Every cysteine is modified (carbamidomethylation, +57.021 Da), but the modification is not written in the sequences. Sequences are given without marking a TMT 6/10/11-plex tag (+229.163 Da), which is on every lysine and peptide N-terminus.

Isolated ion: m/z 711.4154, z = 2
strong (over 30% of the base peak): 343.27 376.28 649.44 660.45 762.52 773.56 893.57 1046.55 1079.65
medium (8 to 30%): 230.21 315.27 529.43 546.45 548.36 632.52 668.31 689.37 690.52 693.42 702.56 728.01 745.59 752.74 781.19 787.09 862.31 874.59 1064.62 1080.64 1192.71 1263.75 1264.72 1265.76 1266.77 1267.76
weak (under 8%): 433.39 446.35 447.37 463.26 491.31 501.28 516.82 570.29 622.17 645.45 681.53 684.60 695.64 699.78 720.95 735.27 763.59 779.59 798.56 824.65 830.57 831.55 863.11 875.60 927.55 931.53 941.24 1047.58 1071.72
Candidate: IWMLTGDK - near certain
Error: +0.6 ppm | Intensity explained: 63% | Neutral mass: 1420.816 Da
Matched peaks: 376.28 y1+ | 491.31 y2+ | 548.36 y3+ | 649.44 y4+ | 762.52 y5+ | 893.57 y6+ | 447.37 y6++ | 1079.65 y7+ | 343.27 b1+ | 529.43 b2+ | 660.45 b3+ | 773.56 b4+ | 874.59 b5+ | 931.53 b6+ | 1046.55 b7+ | 315.27 a1+ | 501.28 a2+ | 632.52 a3+ | 745.59 y5-NH3+ or a4+ | 702.56 parent-H2O++ | 763.59 y5+ isotope | 1047.58 b7+ isotope | 1080.64 y7+ isotope

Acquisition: The sample analysed here came from Homo sapiens. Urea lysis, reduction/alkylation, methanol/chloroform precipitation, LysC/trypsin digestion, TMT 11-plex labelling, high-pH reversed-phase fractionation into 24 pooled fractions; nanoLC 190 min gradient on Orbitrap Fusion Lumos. The sample: run type: fraction series; strain: Jurkat; material: cells; health: T-cell acute lymphoblastic leukemia cell line; time: 4 hours; tmt channels: vehicle (DMSO) x3, ALV1 1 µM, ALV2 1 µM; fraction: 23. Protease for the digest: trypsin. Fragmentation was carried out by CID, with Orbitrap Fusion Lumos as the instrument. MS2 resolution: low (0.5 m/z tolerance).